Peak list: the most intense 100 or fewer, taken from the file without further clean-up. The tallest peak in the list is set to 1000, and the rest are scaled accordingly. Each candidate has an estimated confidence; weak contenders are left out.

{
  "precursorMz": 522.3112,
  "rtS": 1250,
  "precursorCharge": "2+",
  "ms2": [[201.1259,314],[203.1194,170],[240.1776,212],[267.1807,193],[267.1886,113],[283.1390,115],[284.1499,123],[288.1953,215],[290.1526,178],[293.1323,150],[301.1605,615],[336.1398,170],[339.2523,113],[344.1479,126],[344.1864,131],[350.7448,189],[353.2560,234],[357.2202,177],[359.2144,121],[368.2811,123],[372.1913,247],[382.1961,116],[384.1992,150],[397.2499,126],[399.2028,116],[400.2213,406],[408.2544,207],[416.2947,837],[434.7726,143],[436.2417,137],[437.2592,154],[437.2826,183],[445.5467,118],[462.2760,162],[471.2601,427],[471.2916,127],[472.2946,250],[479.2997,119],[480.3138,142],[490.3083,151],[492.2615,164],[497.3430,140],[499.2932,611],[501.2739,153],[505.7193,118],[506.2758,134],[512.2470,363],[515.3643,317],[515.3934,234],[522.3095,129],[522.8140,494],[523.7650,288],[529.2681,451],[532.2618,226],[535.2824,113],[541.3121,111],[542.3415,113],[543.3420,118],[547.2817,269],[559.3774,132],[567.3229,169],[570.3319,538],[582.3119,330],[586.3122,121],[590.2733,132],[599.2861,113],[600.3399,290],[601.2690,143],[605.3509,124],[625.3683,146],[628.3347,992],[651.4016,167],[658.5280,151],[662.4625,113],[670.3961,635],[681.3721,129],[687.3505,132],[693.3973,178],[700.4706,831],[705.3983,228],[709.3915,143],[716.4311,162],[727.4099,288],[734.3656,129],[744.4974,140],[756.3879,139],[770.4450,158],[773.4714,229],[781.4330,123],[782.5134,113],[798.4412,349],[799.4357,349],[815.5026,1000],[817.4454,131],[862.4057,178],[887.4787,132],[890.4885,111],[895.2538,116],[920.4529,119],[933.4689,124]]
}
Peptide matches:
1) DLDGKVVAVK (prob. 99%)
Calculated monoisotopic mass: 1042.6023 Da
Intensity explained: 33%
Bond coverage: 6 of 9
From protein: Glutamine-binding periplasmic protein (glnH, P0AEQ5)
Location: 128-137
Protein's organism: Escherichia coli
Residues whose order the peaks leave open: D1-L2, G4-K5, V9-K10
Fragment annotation:
815.5026	y8
628.3347	b6
416.2947	y4
700.4706	y7
529.2681	b5
400.2213	int DGKV
512.2470	b5-NH3
798.4412	b8
515.3643	y5
201.1259	a2
600.3399	a6
727.4099	b7
408.2544	y8²⁺
350.7448	y7²⁺
770.4450	a8
501.2739	a5
709.3915	b7-H2O
522.3095	precursor²⁺
344.1479	b3

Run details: Species in the dataset: Saccharomyces cerevisiae and Escherichia coli str. K-12 substr. W3110. Conditions of this sample: material: biogas reactor cell suspension; treatment: ethanol with azidohomoalanine; time: 24 h; extract: newly synthesised protein eluate (amino acid-blocked streptavidin beads). The sample was digested using trypsin. Instrument = Bruker Daltonics timsTOF series.